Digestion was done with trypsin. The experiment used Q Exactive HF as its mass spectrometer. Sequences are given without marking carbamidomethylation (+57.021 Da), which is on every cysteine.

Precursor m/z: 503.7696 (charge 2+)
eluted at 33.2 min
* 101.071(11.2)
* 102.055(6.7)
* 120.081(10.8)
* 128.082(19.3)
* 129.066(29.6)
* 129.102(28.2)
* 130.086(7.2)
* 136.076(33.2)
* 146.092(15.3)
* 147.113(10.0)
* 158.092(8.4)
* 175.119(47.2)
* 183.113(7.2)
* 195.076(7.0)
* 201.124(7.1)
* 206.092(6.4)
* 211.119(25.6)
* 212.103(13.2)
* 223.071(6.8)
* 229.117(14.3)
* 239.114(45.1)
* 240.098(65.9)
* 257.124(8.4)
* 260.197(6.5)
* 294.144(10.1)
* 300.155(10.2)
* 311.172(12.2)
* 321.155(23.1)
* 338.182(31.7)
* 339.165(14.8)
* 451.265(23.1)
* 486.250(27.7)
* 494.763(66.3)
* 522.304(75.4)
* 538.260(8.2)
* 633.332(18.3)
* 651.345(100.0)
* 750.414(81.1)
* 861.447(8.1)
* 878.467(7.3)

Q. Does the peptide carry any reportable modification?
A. None to report.

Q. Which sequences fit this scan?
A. QQVEALYR
Certainty: 0.99

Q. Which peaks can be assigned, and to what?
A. 101.071 -> a1 | 102.055 -> Imm-E | 136.076 -> Imm-Y | 158.092 -> y1-NH3 | 175.119 -> y1 | 201.124 -> int(VE-CO) | 229.117 -> int(VE) | 239.114 -> b2-H2O | 240.098 -> b2-NH3 | 257.124 -> b2 | 300.155 -> int(VEA) | 321.155 -> y2-NH3 | 338.182 -> y2 | 339.165 -> b3-NH3 | 451.265 -> y3 | 494.763 -> parent-H2O^2+ | 522.304 -> y4 | 538.260 -> b5-H2O | 633.332 -> y5-H2O | 651.345 -> y5 | 750.414 -> y6 | 861.447 -> y7-NH3 | 878.467 -> y7